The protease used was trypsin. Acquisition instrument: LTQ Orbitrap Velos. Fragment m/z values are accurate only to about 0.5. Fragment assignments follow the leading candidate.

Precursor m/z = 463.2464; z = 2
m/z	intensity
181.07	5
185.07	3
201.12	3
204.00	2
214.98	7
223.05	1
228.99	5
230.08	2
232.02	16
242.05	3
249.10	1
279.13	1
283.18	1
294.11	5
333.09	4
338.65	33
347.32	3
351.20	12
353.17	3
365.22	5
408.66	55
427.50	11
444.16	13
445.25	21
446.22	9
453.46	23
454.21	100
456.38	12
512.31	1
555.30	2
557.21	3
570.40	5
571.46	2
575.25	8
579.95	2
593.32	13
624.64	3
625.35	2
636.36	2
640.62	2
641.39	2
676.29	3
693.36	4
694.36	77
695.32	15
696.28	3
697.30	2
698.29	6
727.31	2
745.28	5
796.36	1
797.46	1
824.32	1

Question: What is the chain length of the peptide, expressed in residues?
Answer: Peptide length = 8 residues.

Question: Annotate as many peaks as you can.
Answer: y1 181.07; a2 204.00; b2 232.02; y2 294.11; b3 333.09; y6-H2O^2 338.65; y3 351.20; b4-H2O 444.16; parent-H2O^2 454.21; b5-H2O 557.21; b5 575.25; y5 593.32; y6-H2O 676.29; y6 694.36; y6 iso1 695.32; b7-H2O 727.31; b7 745.28

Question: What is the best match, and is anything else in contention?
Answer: AC(+57.02)TELGIR(+6.02)
Conf.: 99%

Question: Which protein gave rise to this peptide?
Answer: Pyruvate carboxylase, mitochondrial (PC, P11498), residues 55 to 62.